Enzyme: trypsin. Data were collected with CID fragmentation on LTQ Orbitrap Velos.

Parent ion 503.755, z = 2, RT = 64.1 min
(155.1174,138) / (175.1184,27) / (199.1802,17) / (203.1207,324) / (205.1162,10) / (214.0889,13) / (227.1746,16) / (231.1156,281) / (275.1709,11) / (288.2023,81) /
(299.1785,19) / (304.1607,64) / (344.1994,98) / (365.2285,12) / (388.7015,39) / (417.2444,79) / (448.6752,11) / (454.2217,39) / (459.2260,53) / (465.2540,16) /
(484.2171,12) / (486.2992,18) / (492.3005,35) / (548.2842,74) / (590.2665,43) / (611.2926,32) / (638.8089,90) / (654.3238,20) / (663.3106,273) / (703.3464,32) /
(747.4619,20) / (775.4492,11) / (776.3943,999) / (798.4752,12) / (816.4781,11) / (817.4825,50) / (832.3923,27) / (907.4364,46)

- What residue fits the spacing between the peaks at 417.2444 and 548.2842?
  They sit 131.0398 apart, and that matches methionine (M) (residue mass 131.0405).

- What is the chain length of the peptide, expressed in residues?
  Peptide length = 8 residues.

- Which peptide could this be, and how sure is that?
  * VMLDMIER (0.99)

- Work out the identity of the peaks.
  175.1184 (y1); 203.1207 (a2); 231.1156 (b2); 304.1607 (y2); 344.1994 (b3); 388.7015 (y6 2+); 417.2444 (y3); 454.2217 (y7 2+); 459.2260 (b4); 548.2842 (y4); 590.2665 (b5); 663.3106 (y5); 703.3464 (b6); 776.3943 (y6); 832.3923 (b7); 907.4364 (y7)